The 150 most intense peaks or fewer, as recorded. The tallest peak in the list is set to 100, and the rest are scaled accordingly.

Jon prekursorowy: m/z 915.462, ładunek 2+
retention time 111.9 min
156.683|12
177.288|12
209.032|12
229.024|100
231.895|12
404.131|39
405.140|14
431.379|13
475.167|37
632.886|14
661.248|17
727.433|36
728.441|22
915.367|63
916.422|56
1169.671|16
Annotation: b3 at 404.131, b4 at 475.167, b5 at 661.248, y6 at 727.433, y6 iso1 at 728.441, y10 at 1169.671
ID: C[Pyro-carbamidomethyl]LM[Oxidation]AWESIIPLLQEK (prob. 40%)
Measured neutral mass: 1828.909 Da

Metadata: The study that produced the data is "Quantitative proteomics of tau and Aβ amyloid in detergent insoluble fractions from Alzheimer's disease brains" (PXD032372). The sample comes from Homo sapiens. Conditions of this sample: material: frontal cortex; clinical group: Alzheimer's disease. Enzyme used for proteolysis: trypsin. The spectra come from Orbitrap Eclipse, and fragmentation was by HCD.